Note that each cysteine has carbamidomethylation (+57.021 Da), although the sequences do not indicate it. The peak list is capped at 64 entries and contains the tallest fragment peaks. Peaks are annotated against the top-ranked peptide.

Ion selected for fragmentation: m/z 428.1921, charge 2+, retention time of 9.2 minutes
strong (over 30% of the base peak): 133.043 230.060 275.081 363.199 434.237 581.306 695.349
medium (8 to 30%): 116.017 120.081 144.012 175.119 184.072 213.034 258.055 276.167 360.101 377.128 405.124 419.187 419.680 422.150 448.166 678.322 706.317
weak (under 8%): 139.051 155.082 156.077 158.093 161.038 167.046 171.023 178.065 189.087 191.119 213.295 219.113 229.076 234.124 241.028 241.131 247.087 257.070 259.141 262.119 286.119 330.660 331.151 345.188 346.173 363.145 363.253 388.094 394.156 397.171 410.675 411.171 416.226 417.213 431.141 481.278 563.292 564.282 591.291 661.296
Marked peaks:
| m/z | ion |
|---|---|
| 581.306 | y5 |
| 434.237 | y4 |
| 363.199 | y3 |
| 133.043 | a1 |
| 275.081 | b2 |
| 695.349 | y6 |
| 258.055 | b2-NH3 |
| 678.322 | y6-NH3 |
| 175.119 | y1 |
| 120.081 | imm. F |
| 422.150 | b3 |
| 405.124 | b3-NH3 |
| 419.680 | precursor-NH3²⁺ |
| 276.167 | y2 |
| 419.187 | precursor-H2O²⁺ |
| 346.173 | y3-NH3 |
| 259.141 | y2-NH3 |
| 257.070 | b2-H2O |
| 158.093 | y1-NH3 |
| 564.282 | y5-NH3 |
| 416.226 | y4-H2O |
| 394.156 | a3 |
| 417.213 | y4-NH3 |
| 219.113 | internal FA |
| 189.087 | internal ST |
| 234.124 | internal NF-CO |
| 247.087 | a2 |
| 563.292 | y5-H2O |
| 191.119 | internal FA-CO |
| 262.119 | internal NF |
| 345.188 | y3-H2O |
Top hit: CNFASTR
Certainty: very strong, 99%
Could also be: none
Formula: C34H54N12O12S
Mass error: -1.0 ppm
Intensity explained: 72%
Cleavages seen: 6 of 6
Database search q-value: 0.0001
Source protein: Granulin 2 isoform X1 (grna.2, A0AC58HXJ3)
Species: Danio rerio
Neutral mass: 854.370 Da
Order not fixed by the main ion series: none

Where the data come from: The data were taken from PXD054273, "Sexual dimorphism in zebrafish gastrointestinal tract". Origin (species): Danio rerio. Label-free proteomics of the zebrafish gastrointestinal tract to identify proteins underlying sexual dimorphism in digestion, absorption and drug metabolism. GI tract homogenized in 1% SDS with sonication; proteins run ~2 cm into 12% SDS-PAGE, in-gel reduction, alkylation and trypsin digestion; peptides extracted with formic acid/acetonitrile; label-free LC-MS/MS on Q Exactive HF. Sample details: material: gastrointestinal tract. Digestion enzyme: trypsin. Spectra from Q Exactive HF, fragmentation method HCD.